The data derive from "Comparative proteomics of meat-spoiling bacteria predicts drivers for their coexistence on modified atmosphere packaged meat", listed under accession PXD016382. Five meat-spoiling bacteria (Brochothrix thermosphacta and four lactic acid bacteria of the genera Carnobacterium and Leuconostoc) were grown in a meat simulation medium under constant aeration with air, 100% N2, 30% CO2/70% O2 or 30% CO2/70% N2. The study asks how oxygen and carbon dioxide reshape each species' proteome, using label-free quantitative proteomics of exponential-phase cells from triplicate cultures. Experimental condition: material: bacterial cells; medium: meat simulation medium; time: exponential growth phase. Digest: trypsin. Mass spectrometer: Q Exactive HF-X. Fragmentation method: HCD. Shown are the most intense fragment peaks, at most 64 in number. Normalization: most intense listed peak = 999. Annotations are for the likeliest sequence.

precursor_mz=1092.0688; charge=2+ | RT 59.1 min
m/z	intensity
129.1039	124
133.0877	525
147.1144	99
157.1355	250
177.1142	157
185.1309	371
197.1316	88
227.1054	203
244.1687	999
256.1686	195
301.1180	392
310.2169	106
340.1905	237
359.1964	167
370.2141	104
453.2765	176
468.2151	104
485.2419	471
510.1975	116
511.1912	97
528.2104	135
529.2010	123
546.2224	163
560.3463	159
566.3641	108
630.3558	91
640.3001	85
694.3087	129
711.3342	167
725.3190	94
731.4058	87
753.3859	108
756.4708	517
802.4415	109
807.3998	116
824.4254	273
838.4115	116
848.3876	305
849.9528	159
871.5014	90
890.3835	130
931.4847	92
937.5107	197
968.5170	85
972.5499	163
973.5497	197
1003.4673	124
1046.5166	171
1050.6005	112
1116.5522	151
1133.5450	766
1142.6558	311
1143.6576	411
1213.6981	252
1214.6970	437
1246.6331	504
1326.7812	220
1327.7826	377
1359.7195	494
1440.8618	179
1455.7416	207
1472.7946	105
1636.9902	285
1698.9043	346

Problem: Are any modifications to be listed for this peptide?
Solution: No, there is none to report.

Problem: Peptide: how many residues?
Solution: The peptide has 21 residues.

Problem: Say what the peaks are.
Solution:
147.1144: y1 +K
244.1687: y2 +P
359.1964: y3 +D
630.3558: y6 +SAL
731.4058: y7 +T
802.4415: y8 +A
931.4847: y9 +E
1046.5166: y10 +D
1133.5450: y11 +S
1246.6331: y12 +I
1359.7195: y13 +L
1472.7946: y14 +I
1698.9043: y16 +PE
849.9528: y16^2+
185.1309: b2 +AL
256.1686: b3 +A
370.2141: b4 +N
485.2419: b5 +D
711.3342: b7 +PE
824.4254: b8 +I
937.5107: b9 +L
1050.6005: b10 +I
129.1039: y1-H2O
468.2151: b5-NH3
694.3087: b7-NH3
807.3998: b8-NH3
157.1355: a2
227.1054: int PE
301.1180: int AND
340.1905: int PEI
453.2765: int PEIL
566.3641: int PEILI

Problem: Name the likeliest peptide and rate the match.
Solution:
* ALANDPEILISDEATSALDPK (0.99)
Likely also present: TADGNSPVILAGITDPVGSGLVK (2+, m/z 1091.11): b6 546.2224, y6 560.3463, y8 756.4708, y9 871.5014, b10 968.5170, y10 972.5499, y12 1142.6558, y13 1213.6981, y14 1326.7812